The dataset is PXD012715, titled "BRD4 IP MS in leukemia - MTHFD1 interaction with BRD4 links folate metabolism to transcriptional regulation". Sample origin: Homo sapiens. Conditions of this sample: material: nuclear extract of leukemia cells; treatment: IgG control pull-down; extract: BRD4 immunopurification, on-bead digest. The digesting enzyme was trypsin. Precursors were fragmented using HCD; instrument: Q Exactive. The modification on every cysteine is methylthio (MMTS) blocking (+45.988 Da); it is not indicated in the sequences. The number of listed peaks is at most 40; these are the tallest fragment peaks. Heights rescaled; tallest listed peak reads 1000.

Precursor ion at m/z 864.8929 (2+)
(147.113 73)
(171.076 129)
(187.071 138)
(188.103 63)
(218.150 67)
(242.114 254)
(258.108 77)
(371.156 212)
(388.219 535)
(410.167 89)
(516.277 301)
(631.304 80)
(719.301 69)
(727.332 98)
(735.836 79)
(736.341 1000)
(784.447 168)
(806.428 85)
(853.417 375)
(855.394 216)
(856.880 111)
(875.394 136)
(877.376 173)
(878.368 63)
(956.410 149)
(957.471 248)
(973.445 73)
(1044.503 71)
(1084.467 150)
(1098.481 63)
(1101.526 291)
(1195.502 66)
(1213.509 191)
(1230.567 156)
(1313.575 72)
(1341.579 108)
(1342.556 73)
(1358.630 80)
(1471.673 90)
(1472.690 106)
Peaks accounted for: 147.113: y1 +K; 218.150: y2 +A; 516.277: y6; 631.304: y7 +D; 957.471: y10 +P[Oxidation]GR; 1044.503: y11 +S; 1101.526: y12 +G; 1230.567: y13 +E; 1358.630: y15 +GA; 1471.673: y16 +P[Oxidation]; 736.341: y16 2+; 187.071: b2 +EG; 258.108: b3 +A; 371.156: b4 +P[Oxidation]; 1098.481: b12; 1213.509: b13 +D; 727.332: y16-H2O 2+; 410.167: b5-H2O; 1195.502: b13-H2O; 719.301: b16-NH3 2+; 171.076: internal P[Oxidation]G; 242.114: internal GAP[Oxidation]
Suggested sequence: EGAP[Oxidation]GAEGSP[Oxidation]GRDGSPGAK
Reliability: 60%
Also possible: EGAP[Oxidation]GAEGSPGRDGSP[Oxidation]GAK, 10%